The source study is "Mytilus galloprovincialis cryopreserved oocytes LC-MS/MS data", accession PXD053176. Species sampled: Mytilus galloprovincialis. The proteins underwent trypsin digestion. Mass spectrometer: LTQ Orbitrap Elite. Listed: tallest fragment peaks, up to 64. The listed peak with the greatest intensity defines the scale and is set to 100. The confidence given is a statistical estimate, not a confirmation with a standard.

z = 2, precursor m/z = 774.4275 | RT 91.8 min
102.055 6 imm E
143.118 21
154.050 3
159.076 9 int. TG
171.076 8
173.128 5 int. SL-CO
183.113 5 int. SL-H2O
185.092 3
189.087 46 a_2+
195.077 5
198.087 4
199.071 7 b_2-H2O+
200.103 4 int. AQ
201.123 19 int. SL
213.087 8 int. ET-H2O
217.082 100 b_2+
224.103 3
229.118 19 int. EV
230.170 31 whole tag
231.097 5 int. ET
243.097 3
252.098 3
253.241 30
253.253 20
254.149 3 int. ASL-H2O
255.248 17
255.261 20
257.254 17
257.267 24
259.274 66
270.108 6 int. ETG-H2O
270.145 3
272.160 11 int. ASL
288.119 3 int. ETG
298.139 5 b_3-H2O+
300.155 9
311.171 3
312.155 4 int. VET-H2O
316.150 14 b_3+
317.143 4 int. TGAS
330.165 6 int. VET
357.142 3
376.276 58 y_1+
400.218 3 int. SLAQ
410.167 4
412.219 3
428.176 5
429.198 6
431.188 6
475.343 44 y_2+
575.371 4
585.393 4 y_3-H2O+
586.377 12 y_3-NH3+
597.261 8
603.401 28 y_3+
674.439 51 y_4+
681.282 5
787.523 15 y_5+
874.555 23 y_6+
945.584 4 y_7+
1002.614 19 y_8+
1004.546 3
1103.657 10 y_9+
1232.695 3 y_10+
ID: SEVETGASLAQVK[TMT6plex]
Match confidence: 99%
Modified residues: a TMT 6/10/11-plex tag on K13 | Calculated mass: 1546.8405 Da | Precursor mass error: -0.1 ppm | Matched intensity: 66% | Observed mass: 1546.840 Da | Residues the ladder does not order: S1-E2